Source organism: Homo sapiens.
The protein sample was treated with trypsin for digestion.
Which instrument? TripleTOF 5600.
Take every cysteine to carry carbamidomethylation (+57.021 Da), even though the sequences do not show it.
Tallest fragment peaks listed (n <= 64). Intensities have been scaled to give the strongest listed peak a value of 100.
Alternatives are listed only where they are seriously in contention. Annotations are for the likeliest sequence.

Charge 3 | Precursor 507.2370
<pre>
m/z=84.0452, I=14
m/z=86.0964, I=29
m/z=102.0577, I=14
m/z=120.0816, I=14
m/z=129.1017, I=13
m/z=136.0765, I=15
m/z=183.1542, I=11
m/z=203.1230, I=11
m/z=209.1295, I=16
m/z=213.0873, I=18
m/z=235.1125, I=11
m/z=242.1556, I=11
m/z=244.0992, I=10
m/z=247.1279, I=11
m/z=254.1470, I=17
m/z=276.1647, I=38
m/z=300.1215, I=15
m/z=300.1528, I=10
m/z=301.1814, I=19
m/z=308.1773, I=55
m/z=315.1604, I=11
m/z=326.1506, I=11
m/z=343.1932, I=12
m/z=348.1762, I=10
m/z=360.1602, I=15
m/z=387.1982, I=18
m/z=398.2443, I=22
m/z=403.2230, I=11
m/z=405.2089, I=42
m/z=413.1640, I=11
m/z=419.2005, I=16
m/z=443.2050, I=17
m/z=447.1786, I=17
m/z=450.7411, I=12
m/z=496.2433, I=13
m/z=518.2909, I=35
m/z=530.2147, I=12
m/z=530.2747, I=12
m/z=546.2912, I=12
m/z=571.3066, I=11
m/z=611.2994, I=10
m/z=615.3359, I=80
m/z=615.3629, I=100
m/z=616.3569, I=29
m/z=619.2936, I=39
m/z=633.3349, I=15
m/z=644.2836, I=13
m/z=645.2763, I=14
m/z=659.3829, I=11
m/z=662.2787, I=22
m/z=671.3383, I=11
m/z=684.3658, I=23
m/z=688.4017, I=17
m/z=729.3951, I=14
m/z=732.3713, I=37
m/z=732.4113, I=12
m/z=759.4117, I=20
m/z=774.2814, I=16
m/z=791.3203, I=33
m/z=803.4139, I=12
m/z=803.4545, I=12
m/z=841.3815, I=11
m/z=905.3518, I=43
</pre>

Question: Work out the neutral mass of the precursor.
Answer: 1518.689 Da, found by subtracting 1.00728 from the m/z and multiplying the difference by 3.

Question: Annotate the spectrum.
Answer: 276.1647: y2 | 405.2089: y3 | 518.2909: y4 | 615.3359: y5 | 308.1773: y5^2 | 729.3951: y6 | 300.1215: b3 | 447.1786: b4 | 662.2787: b6 | 791.3203: b7 | 905.3518: b8 | 387.1982: y3-18 | 530.2147: b5-18 | 774.2814: b7-17 | 84.0452: imm(E-18) | 86.0964: imm(L/I) | 120.0816: imm(F)

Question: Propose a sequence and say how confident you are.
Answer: SPDFTNENPLETR (prob. 0.99)

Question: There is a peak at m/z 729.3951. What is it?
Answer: What appears at m/z 729.3951 is y6, namely the last 6 residues (NPLETR), charge 1+.

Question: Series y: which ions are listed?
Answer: y2, y3, y4, y5 and y6.

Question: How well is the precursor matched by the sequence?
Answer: Theory gives m/z 507.2390; the error is then -3.9 ppm.

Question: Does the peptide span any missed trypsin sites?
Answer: None.